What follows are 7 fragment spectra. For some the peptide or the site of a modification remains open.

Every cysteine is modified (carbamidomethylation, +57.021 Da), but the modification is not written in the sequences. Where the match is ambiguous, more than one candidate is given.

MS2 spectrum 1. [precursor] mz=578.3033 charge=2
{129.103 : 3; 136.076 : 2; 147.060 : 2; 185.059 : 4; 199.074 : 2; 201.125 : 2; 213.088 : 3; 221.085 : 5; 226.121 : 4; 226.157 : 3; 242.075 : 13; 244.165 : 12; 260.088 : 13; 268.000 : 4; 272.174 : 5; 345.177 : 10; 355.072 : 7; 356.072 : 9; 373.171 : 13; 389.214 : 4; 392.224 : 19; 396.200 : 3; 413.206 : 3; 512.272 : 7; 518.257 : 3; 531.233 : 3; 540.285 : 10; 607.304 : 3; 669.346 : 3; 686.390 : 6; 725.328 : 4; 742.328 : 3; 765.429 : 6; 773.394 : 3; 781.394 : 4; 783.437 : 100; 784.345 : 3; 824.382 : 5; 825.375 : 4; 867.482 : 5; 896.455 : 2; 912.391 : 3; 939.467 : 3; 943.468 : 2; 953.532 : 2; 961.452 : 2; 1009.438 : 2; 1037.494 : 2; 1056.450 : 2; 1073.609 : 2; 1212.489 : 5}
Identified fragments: nothing assigned
Candidate: no peptide assigned

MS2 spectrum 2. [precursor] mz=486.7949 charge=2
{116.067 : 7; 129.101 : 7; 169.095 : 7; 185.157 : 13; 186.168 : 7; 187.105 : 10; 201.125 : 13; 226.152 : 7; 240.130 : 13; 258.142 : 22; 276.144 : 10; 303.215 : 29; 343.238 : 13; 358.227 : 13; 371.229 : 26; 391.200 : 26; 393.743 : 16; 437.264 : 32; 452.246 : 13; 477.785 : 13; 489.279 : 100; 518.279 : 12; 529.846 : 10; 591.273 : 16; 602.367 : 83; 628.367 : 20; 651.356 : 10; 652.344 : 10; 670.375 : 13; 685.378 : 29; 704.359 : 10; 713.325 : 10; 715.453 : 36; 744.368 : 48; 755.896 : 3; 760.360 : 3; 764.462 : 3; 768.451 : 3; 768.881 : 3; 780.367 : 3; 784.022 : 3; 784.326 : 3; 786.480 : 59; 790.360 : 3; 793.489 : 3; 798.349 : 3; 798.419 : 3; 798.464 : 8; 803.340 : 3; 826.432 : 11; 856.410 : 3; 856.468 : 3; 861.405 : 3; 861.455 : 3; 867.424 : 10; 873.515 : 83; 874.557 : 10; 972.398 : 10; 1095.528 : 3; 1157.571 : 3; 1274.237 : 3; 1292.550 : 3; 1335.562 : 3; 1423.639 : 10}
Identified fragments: nothing assigned
Candidate: unassigned

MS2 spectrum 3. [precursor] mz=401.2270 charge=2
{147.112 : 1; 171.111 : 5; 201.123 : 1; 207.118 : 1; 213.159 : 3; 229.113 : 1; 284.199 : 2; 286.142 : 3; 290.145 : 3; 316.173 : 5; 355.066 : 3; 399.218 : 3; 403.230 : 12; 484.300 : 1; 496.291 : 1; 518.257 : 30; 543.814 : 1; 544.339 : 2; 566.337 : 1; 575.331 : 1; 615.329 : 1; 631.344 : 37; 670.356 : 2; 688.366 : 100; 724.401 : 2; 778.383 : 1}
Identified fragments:
290.145 y2
403.230 y3
518.257 y4
631.344 y5
316.173 y5 2+
688.366 y6
171.111 b2
284.199 b3
399.218 b4
670.356 y6-H2O
286.142 int(GLD)
Candidate: LGLDLDR (fairly high)

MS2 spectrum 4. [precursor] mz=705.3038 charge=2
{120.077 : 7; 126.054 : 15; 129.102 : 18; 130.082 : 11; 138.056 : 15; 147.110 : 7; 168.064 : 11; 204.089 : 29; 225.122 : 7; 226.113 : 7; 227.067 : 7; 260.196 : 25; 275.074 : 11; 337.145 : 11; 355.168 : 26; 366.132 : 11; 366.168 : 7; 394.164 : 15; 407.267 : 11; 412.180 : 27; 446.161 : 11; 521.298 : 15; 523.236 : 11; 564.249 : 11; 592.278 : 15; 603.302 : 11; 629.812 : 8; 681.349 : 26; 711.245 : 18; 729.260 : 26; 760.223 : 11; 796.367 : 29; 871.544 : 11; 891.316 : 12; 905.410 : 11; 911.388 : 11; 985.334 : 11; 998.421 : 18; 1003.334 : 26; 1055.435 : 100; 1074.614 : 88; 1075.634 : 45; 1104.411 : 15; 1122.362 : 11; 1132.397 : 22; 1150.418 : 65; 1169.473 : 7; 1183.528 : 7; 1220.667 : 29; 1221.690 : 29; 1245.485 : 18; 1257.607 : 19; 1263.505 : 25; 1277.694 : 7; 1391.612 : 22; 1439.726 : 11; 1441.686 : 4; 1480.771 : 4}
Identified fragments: nothing assigned
Candidate: no peptide assigned

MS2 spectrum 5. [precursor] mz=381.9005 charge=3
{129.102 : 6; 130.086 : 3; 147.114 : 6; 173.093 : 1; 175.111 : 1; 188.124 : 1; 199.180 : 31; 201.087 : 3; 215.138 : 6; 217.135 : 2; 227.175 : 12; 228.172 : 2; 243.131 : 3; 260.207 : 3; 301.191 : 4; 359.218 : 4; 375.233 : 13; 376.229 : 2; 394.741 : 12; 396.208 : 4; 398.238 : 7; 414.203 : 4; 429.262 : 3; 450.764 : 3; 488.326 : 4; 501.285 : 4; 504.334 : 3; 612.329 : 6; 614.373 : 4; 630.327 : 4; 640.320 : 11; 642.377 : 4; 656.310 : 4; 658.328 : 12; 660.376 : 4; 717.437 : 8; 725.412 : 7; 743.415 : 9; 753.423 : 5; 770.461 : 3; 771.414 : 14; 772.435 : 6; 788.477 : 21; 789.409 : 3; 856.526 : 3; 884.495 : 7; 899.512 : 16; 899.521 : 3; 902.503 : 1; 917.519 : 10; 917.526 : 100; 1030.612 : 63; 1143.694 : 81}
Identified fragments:
147.114 y1
717.437 y6
359.218 y6 2+
788.477 y7
394.741 y7 2+
917.519 y8
1030.612 y9
227.175 b2
884.495 b8
129.102 y1-H2O
130.086 y1-NH3
899.512 y8-H2O
199.180 a2
376.229 p-NH3 3+
Candidate: LLEAGRPFIK (fairly high)

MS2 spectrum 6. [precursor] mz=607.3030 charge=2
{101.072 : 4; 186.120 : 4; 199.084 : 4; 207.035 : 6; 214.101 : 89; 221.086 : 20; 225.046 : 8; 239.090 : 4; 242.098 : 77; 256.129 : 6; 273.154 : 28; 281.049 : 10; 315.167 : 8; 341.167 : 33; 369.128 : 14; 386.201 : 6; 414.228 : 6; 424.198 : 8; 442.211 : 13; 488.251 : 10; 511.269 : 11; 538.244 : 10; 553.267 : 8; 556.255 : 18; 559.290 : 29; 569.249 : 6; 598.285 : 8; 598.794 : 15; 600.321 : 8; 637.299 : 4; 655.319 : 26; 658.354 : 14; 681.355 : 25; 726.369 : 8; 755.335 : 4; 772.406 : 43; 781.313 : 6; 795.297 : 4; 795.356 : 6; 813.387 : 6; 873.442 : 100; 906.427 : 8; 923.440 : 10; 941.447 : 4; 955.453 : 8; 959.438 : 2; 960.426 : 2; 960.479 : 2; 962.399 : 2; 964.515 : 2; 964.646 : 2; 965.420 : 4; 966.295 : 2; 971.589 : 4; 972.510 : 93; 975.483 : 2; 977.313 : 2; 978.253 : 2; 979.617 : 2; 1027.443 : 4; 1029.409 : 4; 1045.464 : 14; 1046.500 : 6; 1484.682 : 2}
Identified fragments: nothing assigned
Candidate: unidentified

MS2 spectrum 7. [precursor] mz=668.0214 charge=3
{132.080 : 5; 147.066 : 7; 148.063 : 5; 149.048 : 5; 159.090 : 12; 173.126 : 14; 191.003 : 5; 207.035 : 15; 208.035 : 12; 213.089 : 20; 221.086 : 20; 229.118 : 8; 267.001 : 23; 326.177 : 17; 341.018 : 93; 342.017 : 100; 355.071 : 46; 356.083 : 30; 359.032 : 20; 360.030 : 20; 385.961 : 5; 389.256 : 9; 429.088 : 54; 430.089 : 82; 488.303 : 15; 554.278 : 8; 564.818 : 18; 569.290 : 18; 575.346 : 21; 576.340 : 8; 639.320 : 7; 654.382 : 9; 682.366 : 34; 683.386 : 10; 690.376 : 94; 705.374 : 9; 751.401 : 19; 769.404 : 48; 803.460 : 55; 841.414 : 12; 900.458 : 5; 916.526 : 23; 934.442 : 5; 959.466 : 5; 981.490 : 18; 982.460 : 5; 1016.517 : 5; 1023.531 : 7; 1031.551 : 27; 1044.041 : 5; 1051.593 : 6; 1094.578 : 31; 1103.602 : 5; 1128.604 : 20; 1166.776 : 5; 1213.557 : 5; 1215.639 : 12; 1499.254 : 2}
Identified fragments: nothing assigned
Candidate: no reliable match

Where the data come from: Organism(s): Sus scrofa domesticus. Proteins were subjected to digestion with trypsin. Source instrument: TripleTOF 5600.